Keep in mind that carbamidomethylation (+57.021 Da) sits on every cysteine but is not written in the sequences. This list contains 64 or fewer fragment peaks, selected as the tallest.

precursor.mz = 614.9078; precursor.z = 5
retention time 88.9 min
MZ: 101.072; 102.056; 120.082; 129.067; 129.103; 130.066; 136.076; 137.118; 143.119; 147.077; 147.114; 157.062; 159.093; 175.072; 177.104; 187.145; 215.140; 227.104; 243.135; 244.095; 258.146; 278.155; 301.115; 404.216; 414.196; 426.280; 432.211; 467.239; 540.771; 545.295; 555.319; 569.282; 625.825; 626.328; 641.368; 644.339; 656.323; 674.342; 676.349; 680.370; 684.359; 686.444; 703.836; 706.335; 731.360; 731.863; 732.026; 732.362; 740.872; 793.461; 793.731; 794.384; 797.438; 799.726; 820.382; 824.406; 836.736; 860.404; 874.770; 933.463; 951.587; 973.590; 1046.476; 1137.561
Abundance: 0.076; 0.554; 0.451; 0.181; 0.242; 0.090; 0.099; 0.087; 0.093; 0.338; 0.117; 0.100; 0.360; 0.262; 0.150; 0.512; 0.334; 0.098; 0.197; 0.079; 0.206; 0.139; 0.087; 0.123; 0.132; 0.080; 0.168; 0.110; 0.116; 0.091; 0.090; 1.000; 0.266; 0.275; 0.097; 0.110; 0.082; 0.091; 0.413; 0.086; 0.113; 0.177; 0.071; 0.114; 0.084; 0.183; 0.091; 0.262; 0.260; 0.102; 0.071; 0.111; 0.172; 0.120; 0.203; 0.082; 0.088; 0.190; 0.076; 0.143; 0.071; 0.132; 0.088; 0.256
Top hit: SSSGLLEWESKSDALETLGFLNHYQMK (confidence 99%)
PTMs: none; Molecular formula: C136H208N34O45S; Precursor error: +8.9 ppm; Explained intensity: 74%; Cleavages seen: 16 of 26; Protein: Heterogeneous nuclear ribonucleoprotein L (HNRNPL, P14866); Precursor neutral mass: 3069.503 Da; Residues whose order the peaks leave open: S3-L5, W8-D13, A14-L15, Y24-Q25
Interpreted peaks: 147.114 -> y1; 278.155 -> y2; 569.282 -> y4; 706.335 -> y5; 820.382 -> y6; 933.463 -> y7; 467.239 -> y7(2+); 540.771 -> y8(2+); 1137.561 -> y9; 625.825 -> y10(2+); 676.349 -> y11(2+); 740.872 -> y12(2+); 799.726 -> y20(3+); 175.072 -> b2; 432.211 -> b5; 545.295 -> b6; 674.342 -> b7; 703.836 -> b13(2+); 129.103 -> y1-H2O; 731.863 -> y12-H2O(2+); 732.362 -> y12-NH3(2+); 157.062 -> b2-H2O; 244.095 -> b3-H2O; 301.115 -> b4-H2O; 656.323 -> b7-H2O; 147.077 -> a2; 404.216 -> a5; 187.145 -> int. TL-CO; 215.140 -> int. TL; 243.135 -> int. LE; 258.146 -> int. SGL; 101.072 -> immonium Q; 102.056 -> immonium E; 120.082 -> immonium F; 136.076 -> immonium Y; 159.093 -> immonium W; 626.328 -> y10(2+) M+1

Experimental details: The analysed material came from Homo sapiens. Sample conditions: extract: whole proteome; method: triplex SILAC (light/medium/heavy), basic reversed-phase fractionation, Q Exactive; silac mix: light DMSO, medium lenalidomide 1 uM, heavy lenalidomide 10 uM; fraction: 22. Digestion enzyme: trypsin. These are HCD spectra.